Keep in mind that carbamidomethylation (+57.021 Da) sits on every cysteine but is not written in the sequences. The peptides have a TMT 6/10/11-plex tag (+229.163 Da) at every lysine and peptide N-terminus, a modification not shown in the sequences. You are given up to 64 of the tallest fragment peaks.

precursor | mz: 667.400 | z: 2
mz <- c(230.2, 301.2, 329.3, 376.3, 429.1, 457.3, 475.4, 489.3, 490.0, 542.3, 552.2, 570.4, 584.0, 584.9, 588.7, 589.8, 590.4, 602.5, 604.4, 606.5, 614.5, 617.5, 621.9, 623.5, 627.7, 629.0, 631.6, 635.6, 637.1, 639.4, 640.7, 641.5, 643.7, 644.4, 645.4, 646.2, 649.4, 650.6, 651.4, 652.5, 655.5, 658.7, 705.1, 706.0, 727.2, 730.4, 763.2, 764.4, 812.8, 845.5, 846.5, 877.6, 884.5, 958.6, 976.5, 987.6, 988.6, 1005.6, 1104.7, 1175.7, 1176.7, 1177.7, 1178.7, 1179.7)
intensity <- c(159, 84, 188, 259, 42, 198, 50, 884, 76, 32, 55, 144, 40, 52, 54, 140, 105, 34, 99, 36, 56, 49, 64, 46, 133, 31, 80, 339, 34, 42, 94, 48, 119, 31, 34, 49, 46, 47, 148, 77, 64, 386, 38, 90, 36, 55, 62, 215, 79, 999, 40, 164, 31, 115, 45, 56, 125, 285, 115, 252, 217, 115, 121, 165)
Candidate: VQLCDLK
Certainty: 99%
Formula: C53[13C]8H106N12[15N]2O16S
Monoisotopic mass: 1332.7841 Da
Intensity explained: 53%
Source protein: DNA excision repair protein ERCC-8 (ERCC8, Q13216)
Measured neutral mass: 1332.785 Da
Assigned peaks:
376.3  y1
489.3  y2
604.4  y3
764.4  y4
877.6  y5
1005.6  y6
329.3  b1
457.3  b2
570.4  b3
730.4  b4
845.5  b5
958.6  b6
987.6  y6-H2O
988.6  y6-NH3
301.2  a1
542.3  a3
658.7  p-H2O++
846.5  b5 isotope

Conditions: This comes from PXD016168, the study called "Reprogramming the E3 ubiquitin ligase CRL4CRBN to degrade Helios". Source species: Homo sapiens. Proteins were proteolysed with trypsin. The instrument in this experiment was Orbitrap Fusion Lumos; ions were fragmented by CID. Fragments were measured at unit resolution, so match them within 0.5 m/z.